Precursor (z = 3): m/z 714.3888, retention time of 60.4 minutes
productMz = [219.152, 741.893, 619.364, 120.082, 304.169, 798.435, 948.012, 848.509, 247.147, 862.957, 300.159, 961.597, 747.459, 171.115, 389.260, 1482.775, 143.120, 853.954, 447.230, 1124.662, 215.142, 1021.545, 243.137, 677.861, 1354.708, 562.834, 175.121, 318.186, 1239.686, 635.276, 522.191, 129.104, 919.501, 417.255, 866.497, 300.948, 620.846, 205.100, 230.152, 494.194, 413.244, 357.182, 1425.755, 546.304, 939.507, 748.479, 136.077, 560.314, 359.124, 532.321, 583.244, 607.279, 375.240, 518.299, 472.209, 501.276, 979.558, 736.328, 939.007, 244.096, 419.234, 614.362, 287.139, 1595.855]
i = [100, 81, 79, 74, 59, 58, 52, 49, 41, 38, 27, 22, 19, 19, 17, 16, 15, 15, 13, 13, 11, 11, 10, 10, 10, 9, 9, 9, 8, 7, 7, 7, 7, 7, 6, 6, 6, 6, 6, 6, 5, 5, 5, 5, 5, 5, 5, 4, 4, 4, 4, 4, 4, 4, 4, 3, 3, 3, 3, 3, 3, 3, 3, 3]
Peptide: VFGLELGADDYITKPFSLR, confident
Precursor error: +11.3 ppm
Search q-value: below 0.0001
Order not fixed by the main ion series: P15-F16, S17-L18
Fragment assignments:
- 120.082: imm(F)
- 136.077: imm(Y)
- 143.120: int GL-CO
- 171.115: int GL
- 175.121: y1
- 205.100: int FG
- 215.142: int IT
- 219.152: a2
- 230.152: int TK
- 243.137: int LE
- 244.096: int GAD
- 247.147: b2
- 300.159: int GLE
- 304.169: b3
- 318.186: int FGL
- 357.182: int LGAD
- 359.124: int GADD
- 375.240: y3
- 389.260: a4
- 413.244: int GLEL
- 417.255: b4
- 447.230: int FGLE
- 546.304: b5
- 562.834: y9^2
- 619.364: y5
- 677.861: y11^2
- 741.893: y13^2
- 747.459: y6
- 798.435: y14^2
- 848.509: y7
- 853.954: y15-H2O^2
- 862.957: y15^2
- 919.501: y16^2
- 939.007: y17-H2O^2
- 939.507: y17-H2O^2 iso1
- 948.012: y17^2
- 961.597: y8
- 1021.545: y18^2
- 1124.662: y9
- 1239.686: y10
- 1354.708: y11
- 1425.755: y12
- 1482.775: y13
- 1595.855: y14

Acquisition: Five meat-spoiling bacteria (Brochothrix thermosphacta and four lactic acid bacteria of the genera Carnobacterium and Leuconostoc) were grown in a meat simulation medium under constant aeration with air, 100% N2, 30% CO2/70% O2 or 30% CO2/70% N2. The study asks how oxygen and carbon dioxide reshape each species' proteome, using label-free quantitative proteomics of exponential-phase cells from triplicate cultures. The sample: material: bacterial cells; medium: meat simulation medium; time: exponential growth phase. Protease for the digest: trypsin. Precursors were fragmented using HCD; instrument: Q Exactive HF-X.